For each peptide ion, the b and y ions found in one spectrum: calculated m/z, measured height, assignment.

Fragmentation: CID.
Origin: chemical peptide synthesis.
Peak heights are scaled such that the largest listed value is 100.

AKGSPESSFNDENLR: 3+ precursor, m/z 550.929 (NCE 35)
175.119,6 <y1>
200.139,5 <b2>
285.648,2 <b6++>
288.203,9 <y2>
323.661,5 <y5++>
329.164,2 <b7++>
344.193,20 <b4>
372.680,10 <b8++>
380.683,24 <y6++>
402.246,28 <y3>
441.246,3 <b5>
446.214,25 <b9++>
454.217,29 <y7++>
497.733,23 <y8++>
503.235,40 <b10++>
531.289,36 <y4>
541.249,25 <y9++>
560.749,7 <b11++>
570.288,22 <b6>
605.770,2 <y10++>
625.270,11 <b12++>
646.315,63 <y5>
654.297,48 <y11++>
657.320,17 <b7>
682.292,10 <b13++>
697.813,2 <y12++>
726.323,25 <y13++>
738.834,8 <b14++>
744.352,37 <b8>
760.358,100 <y6>
891.421,22 <b9>
907.427,13 <y7>
994.459,2 <y8>
1005.464,3 <b10>

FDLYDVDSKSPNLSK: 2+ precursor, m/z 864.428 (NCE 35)
263.103,2 <b2>
347.229,5 <y3>
376.187,11 <b3>
430.745,2 <y8++>
461.272,4 <y4>
488.259,1 <y9++>
537.793,5 <y10++>
539.250,3 <b4>
542.253,2 <b9++>
558.325,41 <y5>
595.307,7 <y11++>
645.357,59 <y6>
654.277,17 <b5>
676.838,27 <y12++>
691.317,2 <b12++>
733.380,100 <y13++>
747.859,2 <b13++>
753.345,16 <b6>
773.452,15 <y7>
790.894,9 <y14++>
791.375,7 <b14++>
868.372,2 <b7>
955.404,7 <b8>
975.511,58 <y9>
1074.579,37 <y10>
1083.499,10 <b9>
1170.531,24 <b10>
1189.606,45 <y11>
1352.669,13 <y12>
1381.627,5 <b12>
1465.753,2 <y13>
1494.711,14 <b13>
1580.780,2 <y14>
1581.743,5 <b14>

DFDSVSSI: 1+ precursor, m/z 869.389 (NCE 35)
263.103,16 <b2>
306.166,1 <y3>
378.130,16 <b3>
405.234,7 <y4>
465.162,18 <b4>
492.266,8 <y5>
564.230,100 <b5>
607.293,12 <y6>
651.262,67 <b6>
738.294,89 <b7>
754.362,3 <y7>

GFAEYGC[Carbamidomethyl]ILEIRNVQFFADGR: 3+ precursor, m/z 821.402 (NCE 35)
276.134,3 <b3>
405.177,4 <b4>
418.204,1 <y4>
420.704,1 <y7++>
565.273,3 <y5>
568.240,6 <b5>
605.310,10 <y10++>
625.262,2 <b6>
661.852,8 <y11++>
712.341,7 <y6>
726.373,15 <y12++>
762.369,2 <b13++>
782.915,19 <y13++>
785.292,2 <b7>
811.903,3 <b14++>
839.457,9 <y14++>
840.400,14 <y7>
875.933,5 <b15++>
898.376,3 <b8>
919.473,19 <y15++>
939.468,3 <y8>
947.983,100 <y16++>
949.467,25 <b16++>
1011.460,7 <b9>
1023.001,3 <b17++>
1029.515,99 <y17++>
1053.511,2 <y9>
1058.520,1 <b18++>
1094.036,43 <y18++>
1116.033,4 <b19++>
1129.555,41 <y19++>
1140.503,3 <b10>
1253.587,4 <b11>

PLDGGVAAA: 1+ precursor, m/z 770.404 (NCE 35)
326.171,6 <b3>
383.193,13 <b4>
440.214,7 <b5>
445.241,4 <y6>
539.282,56 <b6>
560.267,35 <y7>
610.320,64 <b7>
673.352,8 <y8>
681.357,100 <b8>

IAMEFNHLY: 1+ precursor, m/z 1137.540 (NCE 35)
432.224,5 <y3>
546.267,4 <y4>
693.336,4 <y5>
706.323,3 <b6>
822.378,3 <y6>
843.382,61 <b7>
953.419,7 <y7>
956.466,100 <b8>
1024.456,2 <y8>

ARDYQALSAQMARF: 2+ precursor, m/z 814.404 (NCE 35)
343.172,25 <b3>
453.227,5 <b8++>
488.746,10 <b9++>
506.236,5 <b4>
524.265,10 <y4>
552.775,5 <b10++>
618.296,15 <b11++>
634.294,20 <b5>
643.322,5 <y11++>
652.324,20 <y5>
653.814,15 <b12++>
700.835,10 <y12++>
705.331,25 <b6>
723.361,40 <y6>
731.865,100 <b13++>
778.886,35 <y13++>
818.416,10 <b7>
905.448,10 <b8>
923.477,40 <y8>
976.485,25 <b9>
994.514,45 <y9>
1104.543,40 <b10>
1122.572,20 <y10>
1235.584,20 <b11>
1285.636,60 <y11>
1306.621,15 <b12>
1400.663,45 <y12>

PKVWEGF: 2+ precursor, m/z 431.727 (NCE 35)
166.086,100 <y1>
223.108,59 <y2>
226.155,38 <b2>
256.155,5 <b4++>
320.676,5 <b5++>
325.223,23 <b3>
349.187,29 <b6++>
352.150,18 <y3>
383.200,5 <y6++>
511.303,32 <b4>
538.230,16 <y4>
637.298,30 <y5>
640.345,68 <b5>
697.367,68 <b6>
765.393,22 <y6>

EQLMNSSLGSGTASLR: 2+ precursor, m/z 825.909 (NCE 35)
288.203,7 <y2>
371.193,7 <b3>
375.235,16 <y3>
446.272,18 <y4>
502.233,9 <b4>
547.320,11 <y5>
604.341,33 <y6>
616.276,7 <b5>
640.817,13 <y13++>
691.373,29 <y7>
697.359,27 <y14++>
703.308,9 <b6>
748.395,100 <y8>
761.388,13 <y15++>
790.340,24 <b7>
861.479,38 <y9>
903.424,13 <b8>
948.511,33 <y10>
960.445,4 <b9>
1035.543,40 <y11>
1047.478,4 <b10>
1104.499,7 <b11>
1149.586,49 <y12>
1205.547,4 <b12>
1276.584,4 <b13>
1280.626,16 <y13>
1363.616,2 <b14>
1393.710,13 <y14>
1476.700,4 <b15>